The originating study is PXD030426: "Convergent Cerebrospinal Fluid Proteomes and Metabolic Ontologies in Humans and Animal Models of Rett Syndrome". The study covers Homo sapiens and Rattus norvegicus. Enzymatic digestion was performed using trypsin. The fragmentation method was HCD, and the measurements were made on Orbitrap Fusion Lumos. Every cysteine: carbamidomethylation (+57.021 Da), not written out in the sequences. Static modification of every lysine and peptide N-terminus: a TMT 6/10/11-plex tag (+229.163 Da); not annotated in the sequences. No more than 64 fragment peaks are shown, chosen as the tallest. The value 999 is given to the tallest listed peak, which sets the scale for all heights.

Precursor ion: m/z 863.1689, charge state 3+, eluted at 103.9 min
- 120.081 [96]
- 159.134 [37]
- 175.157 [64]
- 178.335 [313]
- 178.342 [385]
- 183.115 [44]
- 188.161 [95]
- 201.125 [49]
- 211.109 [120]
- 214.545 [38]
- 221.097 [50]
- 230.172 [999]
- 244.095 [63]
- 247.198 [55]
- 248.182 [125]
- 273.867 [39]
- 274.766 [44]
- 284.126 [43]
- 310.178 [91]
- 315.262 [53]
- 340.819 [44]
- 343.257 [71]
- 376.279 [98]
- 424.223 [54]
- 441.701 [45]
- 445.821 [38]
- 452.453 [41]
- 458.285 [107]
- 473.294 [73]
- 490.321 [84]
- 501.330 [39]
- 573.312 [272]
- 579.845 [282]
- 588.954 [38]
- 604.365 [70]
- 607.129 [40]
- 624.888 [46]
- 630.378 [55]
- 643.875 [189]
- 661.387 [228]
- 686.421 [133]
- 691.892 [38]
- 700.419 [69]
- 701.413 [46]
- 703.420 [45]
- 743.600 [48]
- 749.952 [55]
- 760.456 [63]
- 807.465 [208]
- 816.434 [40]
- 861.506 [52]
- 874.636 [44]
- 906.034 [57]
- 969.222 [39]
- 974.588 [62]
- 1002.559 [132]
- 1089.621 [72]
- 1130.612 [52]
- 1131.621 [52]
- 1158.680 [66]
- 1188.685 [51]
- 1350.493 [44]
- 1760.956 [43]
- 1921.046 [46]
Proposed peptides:
* IDDLKDQIVDLTVGNNK [high]
Chemical formula: C105[13C]12H198N25[15N]3O36
Share of listed intensity explained: 51%
Cleavages seen: 14 of 16
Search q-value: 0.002
From protein: Keratin, type I cytoskeletal 9 (KRT9, P35527)
Position in protein: 208-224
Precursor neutral mass: 2586.485 Da
Order not shown by the fragments: L4-D6
Peak labels:
230.172	tag ion
315.262	a1
343.257	b1
376.279	y1
458.285	b2
473.294	y2-NH3
490.321	y2
573.312	b3
579.845	b6 2+
604.365	y3
643.875	b7 2+
661.387	y4
700.419	b8 2+
749.952	b9 2+
760.456	y5
807.465	b10 2+
861.506	y6
974.588	y7
1089.621	y8
1158.680	b6
1188.685	y9